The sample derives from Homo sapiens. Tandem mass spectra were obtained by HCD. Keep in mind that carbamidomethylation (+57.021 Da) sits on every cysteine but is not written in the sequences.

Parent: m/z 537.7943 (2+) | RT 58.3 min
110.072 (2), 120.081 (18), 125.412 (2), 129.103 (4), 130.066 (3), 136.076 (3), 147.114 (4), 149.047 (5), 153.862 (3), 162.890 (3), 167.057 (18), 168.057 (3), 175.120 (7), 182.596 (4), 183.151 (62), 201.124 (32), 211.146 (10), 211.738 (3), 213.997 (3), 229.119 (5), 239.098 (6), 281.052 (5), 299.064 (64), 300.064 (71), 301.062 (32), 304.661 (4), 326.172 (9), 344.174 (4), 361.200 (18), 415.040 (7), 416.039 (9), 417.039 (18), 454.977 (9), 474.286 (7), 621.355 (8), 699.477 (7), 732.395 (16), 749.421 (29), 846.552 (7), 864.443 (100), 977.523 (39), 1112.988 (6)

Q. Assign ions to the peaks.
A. 175.120 -> y1, 361.200 -> y2, 474.286 -> y3, 621.355 -> y4, 749.421 -> y5, 864.443 -> y6, 977.523 -> y7, 211.146 -> b2, 326.172 -> b3, 344.174 -> y2-NH3, 732.395 -> y5-NH3, 183.151 -> a2, 201.124 -> LD-CO internal, 229.119 -> LD internal, 120.081 -> F immonium

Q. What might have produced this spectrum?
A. PLDQFLWR (very high)

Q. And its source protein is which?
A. Activity-regulated cytoskeleton-associated protein (ARC, Q7LC44), residues 297 to 304.